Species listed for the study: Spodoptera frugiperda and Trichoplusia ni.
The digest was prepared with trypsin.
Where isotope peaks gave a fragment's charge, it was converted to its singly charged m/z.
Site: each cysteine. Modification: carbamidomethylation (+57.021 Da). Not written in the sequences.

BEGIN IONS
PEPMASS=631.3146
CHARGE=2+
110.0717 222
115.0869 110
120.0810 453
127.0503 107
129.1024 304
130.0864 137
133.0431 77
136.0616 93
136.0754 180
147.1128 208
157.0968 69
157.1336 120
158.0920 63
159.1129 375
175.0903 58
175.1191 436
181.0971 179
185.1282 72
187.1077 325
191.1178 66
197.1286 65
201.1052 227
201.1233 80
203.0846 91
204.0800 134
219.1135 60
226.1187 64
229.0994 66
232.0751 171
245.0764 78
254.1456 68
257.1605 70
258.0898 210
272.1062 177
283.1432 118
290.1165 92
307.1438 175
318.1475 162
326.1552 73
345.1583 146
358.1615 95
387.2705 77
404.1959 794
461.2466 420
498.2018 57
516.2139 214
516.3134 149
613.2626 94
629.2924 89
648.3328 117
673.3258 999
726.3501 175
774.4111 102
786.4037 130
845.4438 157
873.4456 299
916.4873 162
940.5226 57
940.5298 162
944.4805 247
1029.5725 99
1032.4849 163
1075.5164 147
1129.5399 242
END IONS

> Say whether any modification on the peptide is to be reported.
Nope.

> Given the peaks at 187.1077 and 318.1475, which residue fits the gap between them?
The difference is 131.0398, which corresponds to methionine (M), residue mass 131.0405.

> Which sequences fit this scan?
* SVMASIPDASGAR (confident)

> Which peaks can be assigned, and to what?
158.0920  y1-NH3
159.1129  a2
175.1191  y1
187.1077  b2
272.1062  int. MAS-H2O
290.1165  int. MAS
318.1475  b3
461.2466  y5
673.3258  y7
786.4037  y8
873.4456  y9
944.4805  y10
1075.5164  y11

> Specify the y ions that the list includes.
y1, y5, y7, y8, y9, y10 and y11.

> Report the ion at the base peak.
Peak at m/z 673.3258, assigned y7: the last 7 residues (PDASGAR), charge 1+.